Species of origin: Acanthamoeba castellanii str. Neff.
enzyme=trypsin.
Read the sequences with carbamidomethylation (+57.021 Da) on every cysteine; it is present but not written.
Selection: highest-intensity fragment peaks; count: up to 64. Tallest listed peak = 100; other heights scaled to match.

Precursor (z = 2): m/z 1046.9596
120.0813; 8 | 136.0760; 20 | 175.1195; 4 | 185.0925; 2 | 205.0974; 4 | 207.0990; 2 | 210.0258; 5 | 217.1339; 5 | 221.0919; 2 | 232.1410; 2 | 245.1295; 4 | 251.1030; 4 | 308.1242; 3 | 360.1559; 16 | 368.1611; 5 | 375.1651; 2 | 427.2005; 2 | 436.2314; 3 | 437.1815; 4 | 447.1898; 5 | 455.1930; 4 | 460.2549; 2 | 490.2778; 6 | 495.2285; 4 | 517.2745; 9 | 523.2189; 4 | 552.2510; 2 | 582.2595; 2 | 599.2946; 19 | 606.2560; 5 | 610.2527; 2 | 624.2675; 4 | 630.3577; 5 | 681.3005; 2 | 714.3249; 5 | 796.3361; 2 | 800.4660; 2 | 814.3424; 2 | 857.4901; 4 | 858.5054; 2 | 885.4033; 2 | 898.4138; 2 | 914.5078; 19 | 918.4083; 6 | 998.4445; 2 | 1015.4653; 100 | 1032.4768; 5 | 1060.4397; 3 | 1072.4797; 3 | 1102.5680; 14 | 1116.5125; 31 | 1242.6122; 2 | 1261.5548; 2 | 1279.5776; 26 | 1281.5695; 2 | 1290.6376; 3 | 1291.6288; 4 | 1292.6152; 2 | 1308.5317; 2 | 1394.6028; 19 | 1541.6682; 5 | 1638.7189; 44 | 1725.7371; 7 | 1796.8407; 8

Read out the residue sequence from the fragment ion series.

Precursor: m/z 1046.9596; charge: 2+; neutral mass: 2091.905 Da.

Beginning at water plus a proton (19.018), read the y ions from the C-terminus:
y1 175.1195: +156.1017 = R
y2 232.1410: +57.0215 = G
y4 436.2314: +204.0904 = perhaps F + G (order unknown)
y5 599.2946: +163.0632 = Y
y6 714.3249: +115.0303 = D
y8 918.4083: +204.0834 = perhaps F + G (order unknown)
y9 1015.4653: +97.0570 = P
y10 1116.5125: +101.0472 = T
y11 1279.5776: +163.0651 = Y
y12 1394.6028: +115.0252 = D
y13 1541.6682: +147.0654 = F
y14 1638.7189: +97.0507 = P
Delta (MH+ - last y): 454.19 = an unread stretch

b series (read from the N-terminus; start 1.007, a proton):
b2 205.0974: +204.0901 = perhaps F + G (order unknown)
b3 368.1611: +163.0637 = Y
b4 455.1930: +87.0319 = S
b5 552.2510: +97.0580 = P
b7 814.3424: +262.0914 = perhaps D + F, or M + M (order unknown)

What the steps support is [204.0901]YSPFDYTP[204.0834]DY[204.0904]GR; they leave the rest open.

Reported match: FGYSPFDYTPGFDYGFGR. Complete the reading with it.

The gap of 204.0901 is FG, calculated 204.090.
The gap of 204.0834 is GF, calculated 204.090.
The gap of 204.0904 is GF, calculated 204.090.
Whole peptide: calculated 2091.900 Da, measured 2091.905.

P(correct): 0.99
Ions assigned: 175.12 [y1]; 232.14 [y2]; 436.23 [y4]; 599.29 [y5]; 714.32 [y6]; 918.41 [y8]; 1015.47 [y9]; 1116.51 [y10]; 1279.58 [y11]; 1394.60 [y12]; 1541.67 [y13]; 1638.72 [y14]; 205.10 [b2]; 368.16 [b3]; 455.19 [b4]; 552.25 [b5]; 814.34 [b7]; 998.44 [y9-NH3]; 1261.55 [y11-H2O]; 437.18 [b4-H2O]; 681.30 [b6-H2O]; 796.34 [b7-H2O]; 1060.44 [b9-H2O]; 427.20 [a4]; 185.09 [int. SP]; 217.13 [int. PF-CO]; 221.09 [int. GY]; 245.13 [int. PF]; 251.10 [int. YS]; 308.12 [int. GYS]; 360.16 [int. PFD]; 447.19 [int. SPFD]; 495.23 [int. YSPF]; 523.22 [int. PFDY]; 624.27 [int. PFDYT]; 120.08 [F immonium]; 136.08 [Y immonium]